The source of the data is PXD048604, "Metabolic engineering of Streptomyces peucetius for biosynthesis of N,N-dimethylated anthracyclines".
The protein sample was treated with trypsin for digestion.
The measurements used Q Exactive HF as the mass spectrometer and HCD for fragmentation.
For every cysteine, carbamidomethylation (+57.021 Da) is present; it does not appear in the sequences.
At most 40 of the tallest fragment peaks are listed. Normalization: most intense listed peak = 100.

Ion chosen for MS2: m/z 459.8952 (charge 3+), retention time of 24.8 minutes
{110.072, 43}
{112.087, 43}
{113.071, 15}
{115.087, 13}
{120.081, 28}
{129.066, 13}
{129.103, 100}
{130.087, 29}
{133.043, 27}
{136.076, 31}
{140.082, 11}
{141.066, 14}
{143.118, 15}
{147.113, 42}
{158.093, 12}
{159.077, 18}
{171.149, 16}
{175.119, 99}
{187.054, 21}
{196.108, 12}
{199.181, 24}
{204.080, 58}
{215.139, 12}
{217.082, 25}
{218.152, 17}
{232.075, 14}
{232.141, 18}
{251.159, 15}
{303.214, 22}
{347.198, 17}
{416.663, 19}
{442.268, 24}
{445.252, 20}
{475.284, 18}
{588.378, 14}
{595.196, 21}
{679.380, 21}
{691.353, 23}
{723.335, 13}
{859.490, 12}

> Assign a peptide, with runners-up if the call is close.
CATDAGDVIKAEK, 99%

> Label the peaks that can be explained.
y1-18 (129.103), a2 (204.080), y1 (147.113), y1-17 (130.087), a1 (133.043), internal IKAE (442.268), y4 (475.284), y3 (347.198), b2 (232.075), y5 (588.378), y8 (859.490)

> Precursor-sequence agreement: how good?
Theory gives m/z 459.8941; the error is then +2.3 ppm.

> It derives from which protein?
DNA-directed RNA polymerase subunit beta (rpoB, A0ABY6IC83), residues 620 to 632.

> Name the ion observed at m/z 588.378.
m/z 588.378 is assigned as y5, that is, the last 5 residues (IKAEK), charge 1+.